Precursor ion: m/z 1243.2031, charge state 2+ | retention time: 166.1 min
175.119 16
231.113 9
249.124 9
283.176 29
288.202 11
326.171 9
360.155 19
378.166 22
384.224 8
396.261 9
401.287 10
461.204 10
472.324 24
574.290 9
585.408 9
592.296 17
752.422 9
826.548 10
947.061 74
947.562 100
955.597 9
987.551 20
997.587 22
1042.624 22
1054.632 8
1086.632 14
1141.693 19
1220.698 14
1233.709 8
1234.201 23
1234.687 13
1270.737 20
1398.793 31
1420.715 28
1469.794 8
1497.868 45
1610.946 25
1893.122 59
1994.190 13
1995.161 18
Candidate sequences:
1. FTEITPK[+58.0055]IVQEVSEQLIALLR [75%]
2. something else [25%]
Neutral mass: 2484.392 Da
Peak identities: y1 at 175.119, b2-H2O at 231.113, b2 at 249.124, y2 at 288.202, b3-H2O at 360.155, b3 at 378.166, y3 at 401.287, y4 at 472.324, b5-H2O at 574.290, y5 at 585.408, b5 at 592.296, y7 at 826.548, y16 2+ at 947.562, y8 at 955.597, y9 at 1042.624, y10 at 1141.693, p-H2O 2+ at 1234.201, p-NH3 2+ at 1234.687, y11 at 1270.737, y12 at 1398.793, y13 at 1497.868, y14 at 1610.946, y17 at 1995.161

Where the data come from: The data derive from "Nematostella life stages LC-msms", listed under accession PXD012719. Derived from Nematostella vectensis. enzyme=trypsin. The spectra come from Q Exactive, and fragmentation was by HCD.